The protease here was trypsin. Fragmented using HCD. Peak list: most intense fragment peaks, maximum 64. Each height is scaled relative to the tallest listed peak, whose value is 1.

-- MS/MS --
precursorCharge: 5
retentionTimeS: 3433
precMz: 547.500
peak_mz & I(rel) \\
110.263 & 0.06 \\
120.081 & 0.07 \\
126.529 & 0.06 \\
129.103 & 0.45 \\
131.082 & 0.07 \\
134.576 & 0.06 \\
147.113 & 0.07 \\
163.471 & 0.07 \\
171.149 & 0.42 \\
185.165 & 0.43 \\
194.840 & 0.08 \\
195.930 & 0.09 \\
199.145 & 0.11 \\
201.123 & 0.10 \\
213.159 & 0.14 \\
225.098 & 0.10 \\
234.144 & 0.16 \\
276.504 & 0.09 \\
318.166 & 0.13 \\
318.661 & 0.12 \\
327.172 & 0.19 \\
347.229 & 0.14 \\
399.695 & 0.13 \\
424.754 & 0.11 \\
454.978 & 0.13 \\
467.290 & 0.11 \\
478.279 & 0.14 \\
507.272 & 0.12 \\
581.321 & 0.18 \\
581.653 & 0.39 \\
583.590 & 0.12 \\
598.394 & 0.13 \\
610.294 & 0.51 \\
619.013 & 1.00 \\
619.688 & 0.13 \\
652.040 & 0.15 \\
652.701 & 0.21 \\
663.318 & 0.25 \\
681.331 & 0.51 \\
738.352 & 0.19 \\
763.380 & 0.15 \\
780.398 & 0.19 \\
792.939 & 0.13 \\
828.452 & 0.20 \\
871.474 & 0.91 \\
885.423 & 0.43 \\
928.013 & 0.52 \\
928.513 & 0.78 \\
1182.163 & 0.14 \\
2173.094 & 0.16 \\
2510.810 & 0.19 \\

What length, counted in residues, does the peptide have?
Number of residues: 25.

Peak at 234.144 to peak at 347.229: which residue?
Between the peaks lies a gap of 113.085, matching leucine or isoleucine (L/I), for which the residue mass is 113.084.

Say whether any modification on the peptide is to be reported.
No, nothing to report.

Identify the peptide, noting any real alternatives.
- LSHANSAVVLSAVKVLMKFMEMLSK - probable

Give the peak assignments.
[(120.081, "imm(F)"), (129.103, "y1-H2O"), (147.113, "y1"), (171.149, "internal-VV-CO"), (185.165, "internal-VL-CO"), (199.145, "internal-VV"), (201.123, "b2"), (213.159, "internal-VL"), (225.098, "internal-SH"), (234.144, "y2"), (347.229, "y3"), (581.321, "y15+++"), (610.294, "b6"), (619.013, "y16+++"), (652.040, "y17+++"), (663.318, "b7-H2O"), (681.331, "b7"), (738.352, "y6"), (763.380, "b8-NH3"), (780.398, "b8"), (871.474, "y15++"), (885.423, "y7"), (928.013, "y16++"), (928.513, "y16++ isotope")]

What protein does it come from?
AP-1 complex subunit beta-1 (AP1B1, Q10567), residues 248 to 272.

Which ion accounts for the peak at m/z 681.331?
The ion at m/z 681.331 is b7, corresponding to the first 7 residues (LSHANSA), charge 1+.

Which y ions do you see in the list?
y1, y2, y3, y6, y7, y15, y16 and y17.